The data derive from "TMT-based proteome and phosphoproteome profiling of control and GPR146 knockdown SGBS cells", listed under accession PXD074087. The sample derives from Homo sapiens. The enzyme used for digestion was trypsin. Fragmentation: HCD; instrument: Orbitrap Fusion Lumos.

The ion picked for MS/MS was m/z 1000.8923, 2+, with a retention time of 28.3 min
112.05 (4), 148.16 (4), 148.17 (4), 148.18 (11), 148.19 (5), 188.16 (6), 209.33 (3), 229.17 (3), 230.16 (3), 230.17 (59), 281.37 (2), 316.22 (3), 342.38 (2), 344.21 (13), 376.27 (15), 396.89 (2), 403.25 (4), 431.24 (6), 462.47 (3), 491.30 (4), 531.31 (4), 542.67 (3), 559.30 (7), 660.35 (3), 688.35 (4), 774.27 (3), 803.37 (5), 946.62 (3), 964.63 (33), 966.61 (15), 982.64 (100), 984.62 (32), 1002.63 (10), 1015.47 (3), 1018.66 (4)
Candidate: [TMT6plex]-NSQEDS[Phospho]EDS[Phospho]EDK[TMT6plex]
Estimated probability: 0.99
PTMs: a TMT 6/10/11-plex tag on the N-terminus, phosphorylation on S6, phosphorylation on S9 and a TMT 6/10/11-plex tag on K12
Formula: C67[13C]8H121N17[15N]2O40P2
Backbone bonds with an ion: 7 of 11
Source protein: Nuclear ubiquitous casein and cyclin-dependent kinase substrate 1 (NUCKS1, Q9H1E3)
Residues the ladder does not order: S6-E10
Identified fragments: 230.17 = tag ion, 316.22 = a1, 344.21 = b1, 376.27 = y1, 403.25 = a2, 431.24 = b2, 491.30 = y2, 531.31 = a3, 559.30 = b3, 660.35 = a4, 688.35 = b4, 803.37 = b5